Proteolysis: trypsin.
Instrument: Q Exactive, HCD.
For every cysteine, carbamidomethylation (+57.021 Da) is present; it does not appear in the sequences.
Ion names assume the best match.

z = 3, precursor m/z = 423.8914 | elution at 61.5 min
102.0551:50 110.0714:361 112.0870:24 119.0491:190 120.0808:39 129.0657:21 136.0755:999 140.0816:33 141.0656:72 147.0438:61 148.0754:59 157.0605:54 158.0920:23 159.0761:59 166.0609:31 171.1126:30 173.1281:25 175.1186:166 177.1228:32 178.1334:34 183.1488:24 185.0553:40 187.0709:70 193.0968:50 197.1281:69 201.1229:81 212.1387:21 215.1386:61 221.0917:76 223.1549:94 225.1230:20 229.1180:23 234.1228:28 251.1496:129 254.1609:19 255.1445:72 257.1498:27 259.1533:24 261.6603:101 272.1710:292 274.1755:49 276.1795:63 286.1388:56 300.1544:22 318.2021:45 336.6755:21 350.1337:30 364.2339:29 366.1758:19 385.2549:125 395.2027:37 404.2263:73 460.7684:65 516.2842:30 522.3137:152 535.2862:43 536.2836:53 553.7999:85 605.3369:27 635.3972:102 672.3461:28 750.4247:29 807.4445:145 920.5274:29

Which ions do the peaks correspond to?
175.1186 [y1+] | 272.1710 [y2+] | 385.2549 [y3+] | 522.3137 [y4+] | 261.6603 [y4++] | 635.3972 [y5+] | 318.2021 [y5++] | 750.4247 [y6+] | 807.4445 [y7+] | 404.2263 [y7++] | 920.5274 [y8+] | 460.7684 [y8++] | 553.7999 [y10++] | 221.0917 [b2+] | 350.1337 [b3+] | 158.0920 [y1-NH3+] | 254.1609 [y2-H2O+] | 255.1445 [y2-NH3+] | 516.2842 [y9-H2O++] | 193.0968 [a2+] | 159.0761 [int. GE-CO] | 171.1126 [int. IG] | 187.0709 [int. GE] | 201.1229 [int. DI-CO] | 223.1549 [int. IH-CO] | 229.1180 [int. DI] | 251.1496 [int. IH] | 286.1388 [int. IGD] | 300.1544 [int. GEI] | 364.2339 [int. IHI] | 366.1758 [int. DIH] | 102.0551 [immonium E] | 110.0714 [immonium H] | 112.0870 [immonium R-NH3] | 136.0755 [immonium Y]

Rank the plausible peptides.
YGEIGDIHIPR
Chance of being right: 99%

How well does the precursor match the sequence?
m/z calculated: 423.8911. Resulting error: +0.8 ppm.

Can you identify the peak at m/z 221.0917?
m/z 221.0917 is b2+: the first 2 residues (YG), charge 1+.

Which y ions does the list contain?
y1, y2, y3, y4, y5, y6, y7, y8 and y10.